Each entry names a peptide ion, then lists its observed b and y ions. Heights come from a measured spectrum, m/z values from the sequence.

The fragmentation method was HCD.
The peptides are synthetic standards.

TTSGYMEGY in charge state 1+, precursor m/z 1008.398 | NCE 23
239.10, int 4.0 y2
347.16, int 4.0 b4
368.15, int 12.0 y3
499.19, int 58.0 y4
510.22, int 45.0 b5
641.26, int 60.0 b6
662.25, int 17.0 y5
719.27, int 16.0 y6
770.30, int 100.0 b7
806.30, int 62.0 y7
907.35, int 4.0 y8

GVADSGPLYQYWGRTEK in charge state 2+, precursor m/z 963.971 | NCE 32
147.11, int 12.5 y1
157.10, int 69.4 b2
228.13, int 18.1 b3
276.16, int 6.9 y2
343.16, int 13.9 b4
377.20, int 13.9 y3
430.19, int 6.9 b5
487.21, int 11.1 b6
533.30, int 8.3 y4
584.27, int 2.8 b7
590.33, int 76.4 y5
615.80, int 11.1 y9^2+
672.34, int 2.8 y10^2+
697.35, int 9.7 b8
720.87, int 45.8 y11^2+
749.38, int 37.5 y12^2+
775.87, int 1.4 b14^2+
776.40, int 73.6 y6
792.89, int 56.9 y13^2+
850.41, int 22.2 y14^2+
860.41, int 6.9 b9
885.93, int 27.8 y15^2+
935.46, int 2.8 y16^2+
939.47, int 100.0 y7
988.47, int 4.2 b10
1067.53, int 98.6 y8
1151.54, int 2.8 b11
1230.59, int 81.9 y9
1343.67, int 15.3 y10
1440.73, int 54.2 y11
1497.75, int 36.1 y12
1550.74, int 2.8 b14
1584.78, int 23.6 y13
1699.81, int 12.5 y14
1770.84, int 6.9 y15
1780.83, int 1.4 b16

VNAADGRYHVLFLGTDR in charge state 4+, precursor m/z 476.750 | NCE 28
175.12, int 18.0 y1
214.12, int 19.0 b2
281.15, int 2.0 y5^2+
285.16, int 3.0 b3
290.15, int 2.0 y2
361.85, int 1.0 b10^3+
391.19, int 10.0 y3
448.22, int 100.0 y4
478.59, int 2.0 y12^3+
492.74, int 69.0 b9^2+
540.61, int 3.0 y14^3+
542.27, int 29.0 b10^2+
561.30, int 54.0 y5
564.29, int 24.0 y15^3+
598.81, int 19.0 b11^2+
602.31, int 21.0 y16^3+
672.35, int 10.0 b12^2+
708.37, int 82.0 y6
717.39, int 15.0 y12^2+
774.90, int 19.0 y13^2+
810.42, int 32.0 y14^2+
821.45, int 40.0 y7
845.94, int 5.0 y15^2+
920.52, int 6.0 y8
984.46, int 7.0 b9

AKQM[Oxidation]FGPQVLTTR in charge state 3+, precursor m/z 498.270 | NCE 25
175.12, int 5.0 y1
200.14, int 9.0 b2
245.65, int 8.0 y4^2+
276.17, int 9.0 y2
295.19, int 3.0 y5^2+
328.20, int 3.0 b3
340.17, int 7.0 b6^2+
377.21, int 57.0 y3
388.69, int 5.0 b7^2+
407.74, int 27.0 y7^2+
436.25, int 8.0 y8^2+
452.72, int 31.0 b8^2+
475.23, int 8.0 b4
490.30, int 100.0 y4
502.26, int 21.0 b9^2+
509.79, int 5.0 y9^2+
558.80, int 2.0 b10^2+
583.31, int 1.0 y10^2+
589.37, int 61.0 y5
622.30, int 9.0 b5
647.33, int 2.0 y11^2+
679.32, int 19.0 b6
711.38, int 2.0 y12^2+
717.43, int 10.0 y6
776.38, int 1.0 b7
814.48, int 6.0 y7
871.50, int 2.0 y8
904.43, int 16.0 b8
1003.50, int 7.0 b9

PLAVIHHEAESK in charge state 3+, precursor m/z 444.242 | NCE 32
147.11, int 48.0 y1
211.14, int 49.0 b2
234.14, int 100.0 y2
282.18, int 33.0 b3
316.20, int 3.0 b6^2+
350.67, int 36.0 y6^2+
363.19, int 6.0 y3
381.25, int 30.0 b4
384.73, int 4.0 b7^2+
419.20, int 62.0 y7^2+
434.22, int 26.0 y4
449.25, int 6.0 b8^2+
475.74, int 37.0 y8^2+
484.77, int 8.0 b9^2+
494.33, int 9.0 b5
525.27, int 21.0 y9^2+
549.29, int 6.0 b10^2+
560.79, int 72.0 y10^2+
563.27, int 31.0 y5
617.33, int 37.0 y11^2+
631.39, int 8.0 b6
700.33, int 78.0 y6
837.38, int 55.0 y7
950.47, int 21.0 y8
1049.54, int 5.0 y9

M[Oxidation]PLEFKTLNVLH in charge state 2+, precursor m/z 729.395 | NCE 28
156.08, int 100.0 y1
245.10, int 12.5 b2
269.16, int 30.0 y2
358.18, int 15.0 b3
368.23, int 2.5 y3
482.27, int 5.0 y4
487.22, int 12.5 b4
595.32, int 10.0 b10^2+
607.35, int 10.0 y10^2+
634.29, int 5.0 b5
651.86, int 7.5 b11^2+
655.88, int 10.0 y11^2+
696.40, int 15.0 y6
762.39, int 2.5 b6
824.50, int 10.0 y7
863.43, int 2.5 b7
971.57, int 15.0 y8
1090.56, int 2.5 b9
1100.61, int 12.5 y9
1189.63, int 7.5 b10
1213.69, int 5.0 y10
1302.71, int 15.0 b11

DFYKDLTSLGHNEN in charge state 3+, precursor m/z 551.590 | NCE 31
133.06, int 82.0 y1
263.10, int 47.0 b2
342.16, int 11.0 y6^2+
376.15, int 18.0 y3
385.68, int 9.0 y7^2+
426.17, int 8.0 b3
442.21, int 8.0 b7^2+
513.21, int 14.0 y4
570.23, int 100.0 y5
614.30, int 9.0 y11^2+
639.31, int 9.0 b11^2+
669.29, int 49.0 b5
683.31, int 49.0 y6
695.83, int 18.0 y12^2+
696.33, int 35.0 b12^2+
760.85, int 21.0 b13^2+
770.34, int 68.0 y7
782.37, int 54.0 b6
871.39, int 14.0 y8
883.42, int 12.0 b7
970.45, int 12.0 b8
1099.50, int 6.0 y10

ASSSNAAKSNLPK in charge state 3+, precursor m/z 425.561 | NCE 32
147.11, int 15.0 y1
159.08, int 25.0 b2
244.17, int 100.0 y2
343.71, int 2.0 y6^2+
357.25, int 5.0 y3
379.23, int 4.0 y7^2+
414.75, int 13.0 y8^2+
447.18, int 5.0 b5
471.29, int 4.0 y4
471.77, int 21.0 y9^2+
515.29, int 32.0 y10^2+
518.22, int 3.0 b6
558.32, int 34.0 y5
558.80, int 48.0 y11^2+
602.32, int 37.0 y12^2+
686.42, int 25.0 y6
757.46, int 38.0 y7
828.49, int 21.0 y8
942.54, int 10.0 y9
1029.57, int 5.0 y10